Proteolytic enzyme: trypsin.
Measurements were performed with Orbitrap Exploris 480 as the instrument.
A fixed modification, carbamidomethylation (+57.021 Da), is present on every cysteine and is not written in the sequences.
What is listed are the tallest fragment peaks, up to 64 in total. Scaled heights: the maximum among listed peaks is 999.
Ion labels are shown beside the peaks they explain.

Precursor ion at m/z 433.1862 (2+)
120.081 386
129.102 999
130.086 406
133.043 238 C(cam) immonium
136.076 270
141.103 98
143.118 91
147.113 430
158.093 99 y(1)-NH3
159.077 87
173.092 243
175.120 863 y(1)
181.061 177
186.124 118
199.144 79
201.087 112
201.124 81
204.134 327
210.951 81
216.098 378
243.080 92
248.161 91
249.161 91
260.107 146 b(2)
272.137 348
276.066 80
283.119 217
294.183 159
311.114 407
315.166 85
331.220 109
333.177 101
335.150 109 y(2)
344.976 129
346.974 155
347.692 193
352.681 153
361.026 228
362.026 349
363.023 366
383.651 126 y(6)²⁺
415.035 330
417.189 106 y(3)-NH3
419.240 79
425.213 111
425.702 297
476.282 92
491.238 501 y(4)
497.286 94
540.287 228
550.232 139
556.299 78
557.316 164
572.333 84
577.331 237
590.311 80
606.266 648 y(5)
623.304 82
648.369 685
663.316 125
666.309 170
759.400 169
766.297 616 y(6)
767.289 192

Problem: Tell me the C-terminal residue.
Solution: Arginine (R)

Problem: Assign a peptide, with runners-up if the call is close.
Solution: VCDGVCR
Est. probability: 98%

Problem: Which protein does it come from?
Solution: von Willebrand factor (vwf, A0A8C4DJT8), residues 855 to 861.

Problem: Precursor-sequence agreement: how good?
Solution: The expected m/z is 433.1864, making the error -0.4 ppm.